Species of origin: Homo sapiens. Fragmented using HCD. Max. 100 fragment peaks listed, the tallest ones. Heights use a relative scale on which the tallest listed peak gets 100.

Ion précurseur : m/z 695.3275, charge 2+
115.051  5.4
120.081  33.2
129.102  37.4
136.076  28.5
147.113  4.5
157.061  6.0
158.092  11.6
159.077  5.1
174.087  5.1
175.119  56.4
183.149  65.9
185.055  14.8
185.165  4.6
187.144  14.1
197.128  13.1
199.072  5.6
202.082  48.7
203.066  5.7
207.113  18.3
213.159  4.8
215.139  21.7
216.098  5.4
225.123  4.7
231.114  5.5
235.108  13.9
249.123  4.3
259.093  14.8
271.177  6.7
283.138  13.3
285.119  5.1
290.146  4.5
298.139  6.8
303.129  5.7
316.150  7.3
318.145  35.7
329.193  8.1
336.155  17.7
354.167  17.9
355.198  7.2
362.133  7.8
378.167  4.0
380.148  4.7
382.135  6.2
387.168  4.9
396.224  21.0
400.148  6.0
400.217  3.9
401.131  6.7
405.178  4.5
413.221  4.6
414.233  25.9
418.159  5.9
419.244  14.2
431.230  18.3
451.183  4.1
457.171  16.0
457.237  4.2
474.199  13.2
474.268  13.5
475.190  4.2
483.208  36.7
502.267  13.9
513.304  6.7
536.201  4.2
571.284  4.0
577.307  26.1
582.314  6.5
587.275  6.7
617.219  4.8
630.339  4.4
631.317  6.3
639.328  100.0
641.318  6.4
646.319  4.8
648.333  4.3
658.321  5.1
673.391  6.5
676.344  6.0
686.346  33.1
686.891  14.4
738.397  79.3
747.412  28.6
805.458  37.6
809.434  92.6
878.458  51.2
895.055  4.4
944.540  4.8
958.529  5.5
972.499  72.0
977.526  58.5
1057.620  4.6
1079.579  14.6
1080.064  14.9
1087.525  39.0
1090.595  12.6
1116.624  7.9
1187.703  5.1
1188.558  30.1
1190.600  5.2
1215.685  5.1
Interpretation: SNTDYAVGYMLR
Chance of being right: 99%
PTMs: none | Bond coverage: 8 of 11 | Source protein: Chitinase-3-like protein 1 (CHI3L1, P36222) | Residues: 235-246 | Taxon: Homo sapiens | Neutral mass: 1388.640 Da | Order not shown by the fragments: S1-N2, G8-Y9, M10-L11
Fragment annotation:
ion	m/z
y5	639.33
y7	809.43
y6	738.40
y8	972.50
y1	175.12
b2	202.08
y9	1087.53
imm Y	136.08
b2-NH3	185.06
y3	419.24
y1-NH3	158.09
internal-TDY-H2O	362.13
b4-NH3	401.13
y2-NH3	271.18
b4-H2O	400.15
b4	418.16
b3	303.13
b3-H2O	285.12
a2	174.09
internal-TDY	380.15
internal-TDYA	451.18